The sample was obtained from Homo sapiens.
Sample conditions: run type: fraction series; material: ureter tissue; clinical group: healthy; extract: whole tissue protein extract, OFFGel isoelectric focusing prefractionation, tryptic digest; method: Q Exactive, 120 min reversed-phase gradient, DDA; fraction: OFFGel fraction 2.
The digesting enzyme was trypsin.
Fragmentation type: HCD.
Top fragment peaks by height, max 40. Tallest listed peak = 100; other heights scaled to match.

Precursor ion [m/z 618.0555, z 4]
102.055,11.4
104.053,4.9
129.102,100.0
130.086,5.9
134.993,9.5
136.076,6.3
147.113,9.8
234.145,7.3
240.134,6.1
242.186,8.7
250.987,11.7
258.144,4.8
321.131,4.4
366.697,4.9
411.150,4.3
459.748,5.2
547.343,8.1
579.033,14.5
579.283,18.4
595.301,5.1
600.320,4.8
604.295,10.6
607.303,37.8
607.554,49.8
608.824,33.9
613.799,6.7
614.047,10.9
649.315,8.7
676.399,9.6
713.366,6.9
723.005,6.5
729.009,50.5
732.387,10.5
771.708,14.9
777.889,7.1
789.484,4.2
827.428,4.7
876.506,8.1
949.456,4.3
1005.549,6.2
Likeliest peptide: [Carbamyl]-LKGTEDEVEKYSESVKEAQEK
P(correct): 99%
Chemical formula: C104H169N27O42 | Calculated monoisotopic mass: 2468.1918 Da | Precursor error: +0.4 ppm | Share of listed intensity explained: 58% | Bonds covered: 11 of 20 | Protein match: Tropomyosin beta chain (TPM2, P07951) | Location: 50-70 | Observed mass: 2468.193 Da | Order taken from the database: G3-E5, D6-E7, Y11-E13, S14-V15, E17-E20
What each peak is: 102.055: E immonium, 129.102: a1, 130.086: y1-NH3, 136.076: Y immonium, 147.113: y1, 258.144: y2-H2O, 366.697: y6(2+), 459.748: y8(2+), 579.033: y20(4+), 579.283: y20(4+) M+1, 604.295: y5, 613.799: precursor-NH3(4+), 614.047: precursor-NH3(4+) M+1, 649.315: y11(2+), 713.366: y12(2+), 729.009: y19(3+), 732.387: y6, 771.708: y20(3+), 777.889: y13(2+), 827.428: y14(2+), 949.456: y16(2+)